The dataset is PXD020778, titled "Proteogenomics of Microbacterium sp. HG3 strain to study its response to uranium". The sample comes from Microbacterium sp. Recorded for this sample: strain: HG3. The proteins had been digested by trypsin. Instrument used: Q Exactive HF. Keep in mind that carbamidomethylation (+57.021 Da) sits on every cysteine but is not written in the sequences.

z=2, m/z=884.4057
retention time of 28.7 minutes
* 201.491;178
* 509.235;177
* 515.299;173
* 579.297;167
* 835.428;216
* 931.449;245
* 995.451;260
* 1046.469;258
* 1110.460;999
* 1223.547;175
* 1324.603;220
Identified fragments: 1110.460 = y_10, 995.451 = y_9, 1046.469 = y_10-CH4SO, 931.449 = y_9-CH4SO, 1324.603 = y_12, 1223.547 = y_11, 515.299 = y_5-CH4SO, 579.297 = y_5
Interpretation: LDGGTTIDCGQAGTVM(+15.99)R
Assignment confidence: 90%
Close rivals: none in contention
PTMs: oxidation on M16; Molecular formula: C69H118N22O28S2; Precursor error: +2.3 ppm; Bond coverage: 5 of 16; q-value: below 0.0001